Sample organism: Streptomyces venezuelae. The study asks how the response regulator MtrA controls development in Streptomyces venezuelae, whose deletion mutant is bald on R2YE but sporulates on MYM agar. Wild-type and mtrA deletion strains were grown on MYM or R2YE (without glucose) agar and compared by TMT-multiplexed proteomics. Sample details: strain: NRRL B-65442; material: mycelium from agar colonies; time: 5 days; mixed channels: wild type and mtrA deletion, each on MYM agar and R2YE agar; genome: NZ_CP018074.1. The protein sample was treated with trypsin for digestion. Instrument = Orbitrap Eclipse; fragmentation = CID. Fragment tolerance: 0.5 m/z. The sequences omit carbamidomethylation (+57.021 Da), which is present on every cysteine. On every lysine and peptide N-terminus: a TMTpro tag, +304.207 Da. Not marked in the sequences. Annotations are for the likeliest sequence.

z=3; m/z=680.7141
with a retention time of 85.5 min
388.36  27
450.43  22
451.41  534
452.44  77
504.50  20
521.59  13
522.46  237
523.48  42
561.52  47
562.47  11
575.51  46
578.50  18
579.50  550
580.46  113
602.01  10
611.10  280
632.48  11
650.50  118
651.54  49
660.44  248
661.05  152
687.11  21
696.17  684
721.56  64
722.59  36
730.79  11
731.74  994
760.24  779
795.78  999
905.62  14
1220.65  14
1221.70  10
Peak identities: y_1 451.41, y_1 M+1 452.44, y_2 522.46, y_2 M+1 523.48, y_3-H2O 561.52, y_3-H2O M+1 562.47, b_7^2 575.51, y_3 579.50, y_3 M+1 580.46, b_8^2 611.10, y_4 650.50, b_9^2 660.44, b_10-H2O^2 687.11, b_10^2 696.17, y_5 721.56, b_11^2 731.74, b_12^2 760.24, b_13^2 795.78, b_5 905.62, b_8 1220.65, b_8 M+1 1221.70
Peptide candidates:
1. VESWVDEAVAAGAK | confident, 99%
Theoretical neutral mass: 2039.1185 Da; Precursor mass error: +1.0 ppm; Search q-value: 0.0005; Organism: Streptomyces venezuelae; Observed mass: 2039.120 Da; Residues whose order the peaks leave open: V1-V5, D6-E7